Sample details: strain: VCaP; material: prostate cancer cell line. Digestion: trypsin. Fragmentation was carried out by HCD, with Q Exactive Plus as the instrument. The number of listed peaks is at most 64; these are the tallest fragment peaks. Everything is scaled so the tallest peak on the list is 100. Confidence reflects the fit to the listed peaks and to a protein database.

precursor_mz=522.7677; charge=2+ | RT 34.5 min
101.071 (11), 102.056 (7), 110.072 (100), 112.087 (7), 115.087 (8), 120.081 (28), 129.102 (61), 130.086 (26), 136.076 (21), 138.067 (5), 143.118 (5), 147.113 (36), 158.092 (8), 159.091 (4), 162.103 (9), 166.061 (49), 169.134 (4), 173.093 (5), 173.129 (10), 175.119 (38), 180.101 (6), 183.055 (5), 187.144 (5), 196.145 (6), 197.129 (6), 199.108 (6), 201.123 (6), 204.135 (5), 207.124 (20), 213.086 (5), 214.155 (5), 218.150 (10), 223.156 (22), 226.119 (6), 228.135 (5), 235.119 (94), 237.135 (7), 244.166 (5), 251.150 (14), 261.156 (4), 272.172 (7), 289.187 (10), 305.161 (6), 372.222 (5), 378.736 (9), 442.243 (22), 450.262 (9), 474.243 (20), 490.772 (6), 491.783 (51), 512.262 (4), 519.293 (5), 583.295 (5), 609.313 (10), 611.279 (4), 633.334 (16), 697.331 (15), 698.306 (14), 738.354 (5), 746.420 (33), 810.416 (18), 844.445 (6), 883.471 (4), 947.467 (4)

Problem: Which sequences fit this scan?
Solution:
- PHINFM[Oxidation]AAK (99%)

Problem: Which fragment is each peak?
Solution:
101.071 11 unassigned
102.056 7 unassigned
110.072 100 immonium H
112.087 7 unassigned
115.087 8 unassigned
120.081 28 immonium F
129.102 61 y1-H2O
130.086 26 y1-NH3
136.076 21 unassigned
138.067 5 unassigned
143.118 5 unassigned
147.113 36 y1
158.092 8 unassigned
159.091 4 unassigned
162.103 9 unassigned
166.061 49 unassigned
169.134 4 unassigned
173.093 5 unassigned
173.129 10 unassigned
175.119 38 unassigned
180.101 6 unassigned
183.055 5 unassigned
187.144 5 unassigned
196.145 6 unassigned
197.129 6 unassigned
199.108 6 unassigned
201.123 6 y2-NH3
204.135 5 unassigned
207.124 20 a2
213.086 5 unassigned
214.155 5 unassigned
218.150 10 y2
223.156 22 internal-HI-CO
226.119 6 unassigned
228.135 5 internal-IN
235.119 94 b2
237.135 7 unassigned
244.166 5 unassigned
251.150 14 internal-HI
261.156 4 unassigned
272.172 7 unassigned
289.187 10 y3
305.161 6 b5++
372.222 5 y4-CH4SO
378.736 9 unassigned
442.243 22 y8-CH4SO++
450.262 9 unassigned
474.243 20 y8++
490.772 6 parent-CH4SO++
491.783 51 unassigned
512.262 4 internal-HINF
519.293 5 y5-CH4SO
583.295 5 y5
609.313 10 b5
611.279 4 unassigned
633.334 16 y6-CH4SO
697.331 15 y6
698.306 14 unassigned
738.354 5 unassigned
746.420 33 y7-CH4SO
810.416 18 y7
844.445 6 unassigned
883.471 4 unassigned
947.467 4 y8

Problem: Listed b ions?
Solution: b2 and b5.

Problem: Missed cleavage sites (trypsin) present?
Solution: No missed cleavages.

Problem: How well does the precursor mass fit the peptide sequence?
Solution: -1.3 ppm, based on a calculated m/z of 522.7684.

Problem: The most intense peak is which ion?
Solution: The peak at m/z 110.072 is immonium H: the immonium ion of histidine.